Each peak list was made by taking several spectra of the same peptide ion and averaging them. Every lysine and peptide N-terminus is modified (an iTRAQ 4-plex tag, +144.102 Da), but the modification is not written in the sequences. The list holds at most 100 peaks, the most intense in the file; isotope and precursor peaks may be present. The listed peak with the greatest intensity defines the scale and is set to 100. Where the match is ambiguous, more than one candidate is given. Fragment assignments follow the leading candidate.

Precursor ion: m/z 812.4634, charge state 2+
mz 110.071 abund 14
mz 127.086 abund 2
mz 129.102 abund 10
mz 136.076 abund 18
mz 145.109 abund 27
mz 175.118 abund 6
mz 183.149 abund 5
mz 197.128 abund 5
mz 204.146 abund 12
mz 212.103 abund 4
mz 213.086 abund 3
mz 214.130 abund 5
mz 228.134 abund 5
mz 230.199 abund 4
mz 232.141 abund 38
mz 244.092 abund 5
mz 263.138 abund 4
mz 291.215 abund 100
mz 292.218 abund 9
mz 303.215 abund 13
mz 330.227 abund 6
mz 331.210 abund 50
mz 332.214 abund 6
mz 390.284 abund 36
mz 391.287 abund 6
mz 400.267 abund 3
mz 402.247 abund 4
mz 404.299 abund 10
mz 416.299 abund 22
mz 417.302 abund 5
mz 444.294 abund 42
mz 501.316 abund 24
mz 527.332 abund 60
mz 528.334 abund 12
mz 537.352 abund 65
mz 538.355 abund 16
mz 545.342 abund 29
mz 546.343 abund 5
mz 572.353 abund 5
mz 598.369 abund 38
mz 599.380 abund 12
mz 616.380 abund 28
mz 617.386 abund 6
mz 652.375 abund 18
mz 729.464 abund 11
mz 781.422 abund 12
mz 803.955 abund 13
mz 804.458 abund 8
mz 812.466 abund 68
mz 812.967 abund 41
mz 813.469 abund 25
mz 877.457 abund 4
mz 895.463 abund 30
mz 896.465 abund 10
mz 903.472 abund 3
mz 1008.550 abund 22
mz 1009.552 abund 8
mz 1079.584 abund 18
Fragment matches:
y1	291.215
y2	390.284
y3	537.352
y4	652.375
y5	781.422
y6	895.463
y7	1008.550
y8	1079.584
b1	232.141
b2	331.210
b3	444.294
b4	545.342
b5	616.380
b6	729.464
y6-H2O	877.457
b4-H2O	527.332
b5-H2O	598.369
a1	204.146
a2	303.215
a3	416.299
precursor-NH3^2+	803.955
precursor^2+	812.466
int(LN)	228.134
int(NE)	244.092
tag ion	145.109
y1 isotope	292.218
b2 isotope	332.214
y2 isotope	391.287
a3 isotope	417.302
b4-H2O isotope	528.334
y3 isotope	538.355
b4 isotope	546.343
b5-H2O isotope	599.380
b5 isotope	617.386
precursor-NH3^2+ isotope	804.458
precursor^2+ isotope	812.967
precursor^2+ 2nd isotope	813.469
y6 isotope	896.465
y7 isotope	1009.552
Peptide call: SVLTALNEDFVK
Certainty: 99%
Modifications: only the fixed ones
Elemental formula: C68[13C]6H122N16[15N]2O22
Calculated monoisotopic mass: 1622.9123 Da
Share of listed intensity explained: 88%
Bonds covered: 11 of 11

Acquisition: Species sampled: Plasmodium falciparum. The fragmentation method was HCD.